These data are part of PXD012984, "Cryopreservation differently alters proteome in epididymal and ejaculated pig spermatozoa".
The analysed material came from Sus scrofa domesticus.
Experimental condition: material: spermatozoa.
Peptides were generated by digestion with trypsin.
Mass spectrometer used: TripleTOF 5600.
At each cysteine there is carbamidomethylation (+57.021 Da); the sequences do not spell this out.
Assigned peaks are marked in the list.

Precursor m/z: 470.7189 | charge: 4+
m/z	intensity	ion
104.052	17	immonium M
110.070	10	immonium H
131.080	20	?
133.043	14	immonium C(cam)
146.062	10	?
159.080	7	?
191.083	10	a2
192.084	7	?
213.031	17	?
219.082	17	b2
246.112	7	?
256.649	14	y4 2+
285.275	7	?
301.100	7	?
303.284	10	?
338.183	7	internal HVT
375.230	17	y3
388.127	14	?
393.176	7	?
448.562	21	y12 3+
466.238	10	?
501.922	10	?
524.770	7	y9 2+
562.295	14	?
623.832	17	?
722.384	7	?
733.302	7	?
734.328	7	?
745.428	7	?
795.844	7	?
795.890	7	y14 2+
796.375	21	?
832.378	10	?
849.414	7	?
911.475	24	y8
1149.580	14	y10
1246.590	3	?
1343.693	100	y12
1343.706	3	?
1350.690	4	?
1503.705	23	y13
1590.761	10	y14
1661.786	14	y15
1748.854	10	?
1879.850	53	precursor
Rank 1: MSASCPPTHGQDVHVTR
Conf.: 99%
PTMs: only the fixed ones
Formula: C76H122N26O26S2
Calculated mass: 1878.8465 Da
Precursor mass error: -0.0 ppm
Intensity explained: 59%
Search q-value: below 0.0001
Source protein: Spermatosis associated 19 (SPATA19, A0A8D0IGJ5)
Taxon: Sus scrofa
Measured neutral mass: 1878.846 Da